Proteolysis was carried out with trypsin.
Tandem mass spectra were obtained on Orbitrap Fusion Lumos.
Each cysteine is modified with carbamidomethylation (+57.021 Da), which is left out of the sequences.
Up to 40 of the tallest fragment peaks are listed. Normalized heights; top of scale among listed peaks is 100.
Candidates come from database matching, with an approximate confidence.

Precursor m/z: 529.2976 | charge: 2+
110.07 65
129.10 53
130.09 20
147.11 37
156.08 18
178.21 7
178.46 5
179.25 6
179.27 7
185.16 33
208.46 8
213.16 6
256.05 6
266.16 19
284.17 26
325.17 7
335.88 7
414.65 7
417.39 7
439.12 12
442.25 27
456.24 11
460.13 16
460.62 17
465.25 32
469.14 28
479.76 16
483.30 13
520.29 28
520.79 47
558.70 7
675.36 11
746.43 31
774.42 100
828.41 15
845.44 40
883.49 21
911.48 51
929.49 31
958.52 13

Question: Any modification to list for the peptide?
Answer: Negative.

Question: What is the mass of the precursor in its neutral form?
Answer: In daltons, 1056.581, from (m/z − 1.00728) × 2.

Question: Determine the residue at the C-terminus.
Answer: Lysine, written K.

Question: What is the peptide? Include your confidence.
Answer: VLNRYQHK - confident

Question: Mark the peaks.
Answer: 774.42 = b6+, 110.07 = Imm-H, 129.10 = y1-H2O+, 911.48 = b7+, 520.79 = parent-NH3++, 845.44 = y6+, 147.11 = y1+, 185.16 = a2+, 746.43 = a6+, 520.29 = parent-H2O++, 284.17 = y2+, 883.49 = a7+, 130.09 = y1-NH3+, 266.16 = y2-H2O+, 479.76 = y7++, 828.41 = y6-NH3+, 958.52 = y7+, 483.30 = b4+, 456.24 = b7++, 213.16 = b2+

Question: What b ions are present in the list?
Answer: b2, b4, b6 and b7.